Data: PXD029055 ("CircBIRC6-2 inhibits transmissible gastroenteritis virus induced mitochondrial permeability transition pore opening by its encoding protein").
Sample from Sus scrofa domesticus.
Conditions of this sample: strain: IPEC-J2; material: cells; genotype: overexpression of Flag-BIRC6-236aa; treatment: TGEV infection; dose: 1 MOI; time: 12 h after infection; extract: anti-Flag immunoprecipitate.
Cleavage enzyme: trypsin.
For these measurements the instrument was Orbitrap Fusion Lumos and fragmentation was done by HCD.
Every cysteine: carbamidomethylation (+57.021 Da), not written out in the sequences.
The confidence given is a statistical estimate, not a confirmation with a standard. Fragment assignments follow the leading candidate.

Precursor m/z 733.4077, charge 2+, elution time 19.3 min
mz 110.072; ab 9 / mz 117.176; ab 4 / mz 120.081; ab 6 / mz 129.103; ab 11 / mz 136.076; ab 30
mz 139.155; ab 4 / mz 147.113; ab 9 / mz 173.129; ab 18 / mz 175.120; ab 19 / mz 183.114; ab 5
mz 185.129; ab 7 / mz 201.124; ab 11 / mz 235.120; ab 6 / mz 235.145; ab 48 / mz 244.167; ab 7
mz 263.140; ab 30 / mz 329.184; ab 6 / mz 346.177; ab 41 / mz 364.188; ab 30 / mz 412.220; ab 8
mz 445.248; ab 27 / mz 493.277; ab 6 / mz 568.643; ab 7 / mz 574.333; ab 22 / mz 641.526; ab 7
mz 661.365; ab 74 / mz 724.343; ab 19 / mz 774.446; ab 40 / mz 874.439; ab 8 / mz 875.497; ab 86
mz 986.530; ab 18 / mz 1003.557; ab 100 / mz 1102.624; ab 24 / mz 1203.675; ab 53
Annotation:
| m/z | ion |
|---|---|
| 175.120 | y1 |
| 574.333 | y6 |
| 661.365 | y7 |
| 774.446 | y8 |
| 875.497 | y9 |
| 1003.557 | y10 |
| 1102.624 | y11 |
| 1203.675 | y12 |
| 263.140 | b2 |
| 364.188 | b3 |
| 986.530 | y10-NH3 |
| 493.277 | y10-H2O²⁺ |
| 346.177 | b3-H2O |
| 445.248 | b4-H2O |
| 235.145 | a2 |
| 173.129 | int VT-CO |
| 183.114 | int VT-H2O |
| 185.129 | int AL |
| 201.124 | int VT |
| 329.184 | int TVQ |
| 136.076 | Imm-Y |
Proposed peptide: YVTVQTISGTGALR (prob. 99%)
Mods: none
Molecular formula: C64H108N18O21
Theoretical neutral mass: 1464.7936 Da
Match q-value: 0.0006